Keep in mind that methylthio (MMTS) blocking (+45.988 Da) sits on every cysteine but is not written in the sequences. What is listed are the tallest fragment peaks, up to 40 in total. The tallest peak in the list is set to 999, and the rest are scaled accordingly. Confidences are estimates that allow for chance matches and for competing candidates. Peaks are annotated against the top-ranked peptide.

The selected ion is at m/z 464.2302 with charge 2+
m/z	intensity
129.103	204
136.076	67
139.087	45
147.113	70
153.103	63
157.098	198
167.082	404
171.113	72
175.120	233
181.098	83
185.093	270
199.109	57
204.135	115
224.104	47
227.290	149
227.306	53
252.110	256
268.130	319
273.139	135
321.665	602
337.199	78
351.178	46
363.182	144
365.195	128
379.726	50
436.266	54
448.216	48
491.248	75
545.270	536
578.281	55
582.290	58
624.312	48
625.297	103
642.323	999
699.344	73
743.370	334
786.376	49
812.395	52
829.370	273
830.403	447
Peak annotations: 157.098 [a2], 167.082 [b2-H2O], 171.113 [internal TP-CO], 175.120 [y1], 181.098 [internal TP-H2O], 185.093 [b2], 199.109 [internal TP], 268.130 [b3-H2O], 273.139 [y5^2+], 321.665 [y6^2+], 363.182 [y7-H2O^2+], 448.216 [y4], 545.270 [y5], 624.312 [y6-H2O], 625.297 [y6-NH3], 642.323 [y6], 743.370 [y7], 812.395 [y8-H2O], 830.403 [y8]
Hits:
1. PSTPPTGDR	0.99
Chemical formula: C38H62N12O15
Theoretical neutral mass: 926.4458 Da
Mass error: +0.1 ppm
Matched intensity: 72%
Cleavages seen: 6 of 8
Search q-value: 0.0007
Measured neutral mass: 926.446 Da
Residues whose order the peaks leave open: T6-D8

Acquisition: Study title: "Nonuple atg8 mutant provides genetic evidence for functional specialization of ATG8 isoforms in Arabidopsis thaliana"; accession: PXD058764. Sample organism: Arabidopsis thaliana. Digested with trypsin. Instrument: Orbitrap Exploris 480; fragmentation: HCD.